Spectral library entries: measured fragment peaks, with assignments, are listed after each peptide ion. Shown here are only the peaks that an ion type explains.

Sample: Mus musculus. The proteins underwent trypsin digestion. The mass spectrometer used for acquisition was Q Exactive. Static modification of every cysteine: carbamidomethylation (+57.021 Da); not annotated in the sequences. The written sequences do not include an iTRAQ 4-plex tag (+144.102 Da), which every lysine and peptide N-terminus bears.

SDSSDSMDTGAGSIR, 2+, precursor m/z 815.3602
112.087 4 immonium R-NH3
145.108 18 whole tag
157.108 3 y1-H2O
158.092 13 y1-NH3
175.119 65 y1
203.066 3 int(DS)
204.146 16 a1
232.141 17 b1
256.093 3 int(DTG-H2O)
271.176 12 y2-NH3
272.088 3 int(DSS-H2O)
273.119 3 int(GAGS)
274.103 3 int(DTG)
287.135 4 int(TGAG)
288.203 7 y2
290.098 4 int(DSS)
347.168 42 b2
358.208 6 y3-NH3
375.235 3 y3
406.204 8 a3
415.229 8 y4-NH3
416.189 10 b3-H2O
432.256 8 y4
434.200 10 b3
493.237 6 a4
503.223 9 b4-H2O
503.291 5 y5
521.233 7 b4
543.289 6 y6-NH3
560.314 14 y6
618.248 8 b5-H2O
636.259 42 b5
643.353 6 y7-H2O
644.338 5 y7-NH3
661.362 100 y7
695.295 4 a6
705.282 12 b6-H2O
723.292 17 b6
759.364 4 y8-NH3
776.390 11 y8
836.322 4 b7-H2O
854.329 3 b7
907.430 7 y9
951.349 3 b8-H2O
969.361 12 b8
976.450 5 y10-H2O
994.462 46 y10
1092.464 3 y11-NH3
1109.495 8 y11
1127.427 3 b10
1196.521 10 y12
1265.540 3 y13-H2O
1266.542 3 y13-H2O M+1
1283.552 19 y13
1398.574 7 y14
Est. probability: 99%

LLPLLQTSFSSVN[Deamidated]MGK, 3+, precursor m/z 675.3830
101.071 8 immonium Q
120.081 39 immonium F
145.108 9 whole tag
171.077 6 int(TS-H2O)
183.149 5 int(LP-CO)
189.087 3 int(TS)
207.113 9 int(SF-CO)
211.144 8 int(LP)
212.103 10 int(QT-H2O)
217.097 3 int(SF-H2O)
230.113 3 int(QT)
235.108 7 int(SF)
242.149 7 int(LQ)
258.193 9 b1
291.215 24 y1
304.129 7 int(SFS-H2O)
322.139 3 int(SFS)
324.227 6 int(LPL)
348.236 48 y2
371.277 37 b2
452.286 7 int(PLLQ)
468.330 8 b3
479.276 71 y3
553.420 12 a4
576.292 3 y4-H2O
577.277 7 y4-NH3
581.414 100 b4
594.304 80 y4
666.504 9 a5
693.373 16 y5
694.498 44 b5
780.405 13 y6
822.558 14 b6
849.429 5 y7-H2O
867.436 19 y7
905.594 4 b7-H2O
923.601 3 b7
992.625 8 b8-H2O
1014.512 6 y8
1101.531 4 y9
Est. probability: 99%

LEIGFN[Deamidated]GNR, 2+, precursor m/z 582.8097
112.087 4 immonium R-NH3
120.081 15 immonium F
145.109 33 whole tag
158.092 11 y1-NH3
175.119 48 y1
230.198 9 a1
258.193 15 b1
272.134 5 y2-NH3
289.162 3 y2
329.156 8 y3-NH3
346.183 100 y3
359.241 7 a2
387.236 29 b2
443.200 9 y4-H2O
444.183 9 y4-NH3
461.210 25 y4
472.325 5 a3
500.320 14 b3
557.342 14 b4
608.277 5 y5
648.271 4 y6-NH3
665.301 28 y6
704.412 4 b5
778.384 24 y7
819.439 7 b6
889.416 7 y8-H2O
907.427 27 y8
Est. probability: 99%

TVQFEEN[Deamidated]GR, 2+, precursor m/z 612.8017
101.071 2 immonium Q
102.055 2 immonium E
112.087 2 immonium R-NH3
120.081 7 immonium F
145.109 13 whole tag
158.092 8 y1-NH3
175.119 16 y1
215.114 6 y2-NH3
218.161 16 a1
228.134 2 int(VQ)
230.096 2 y4-NH3(2+)
232.140 100 y2
246.157 20 b1
259.108 2 int(FE-H2O)
277.118 2 int(FE)
317.231 3 a2
327.215 1 b2-H2O
329.157 5 y3-H2O
330.140 6 y3-NH3
345.226 10 b2
347.167 20 y3
445.289 6 a3
459.183 1 y4-NH3
473.284 19 b3
476.210 8 y4
592.358 4 a4
603.796 2 precursor-H2O(2+)
604.289 2 precursor-NH3(2+)
605.252 5 y5
620.353 6 b4
749.395 5 b5
752.321 10 y6
862.368 3 y7-H2O
863.353 6 y7-NH3
878.439 3 b6
880.380 8 y7
979.447 12 y8
993.464 3 b7
Est. probability: 99%

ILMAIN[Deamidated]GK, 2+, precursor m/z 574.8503
104.053 3 immonium M
145.108 26 whole tag
203.085 1 int(MA)
217.137 2 int(LM-CO)
230.198 8 a1
245.132 3 int(LM)
258.193 17 b1
288.677 7 y4(2+)
291.215 20 y1
316.169 4 int(LMA)
343.283 2 a2
348.236 100 y2
371.278 18 b2
429.254 2 int(LMAI)
445.254 4 y3-H2O
446.236 4 y3-NH3
463.264 50 y3
474.323 7 a3
502.319 18 b3
558.337 3 y4-H2O
647.385 15 y5
686.439 2 b5
778.426 11 y6
801.469 2 b6
891.511 12 y7
Est. probability: 99%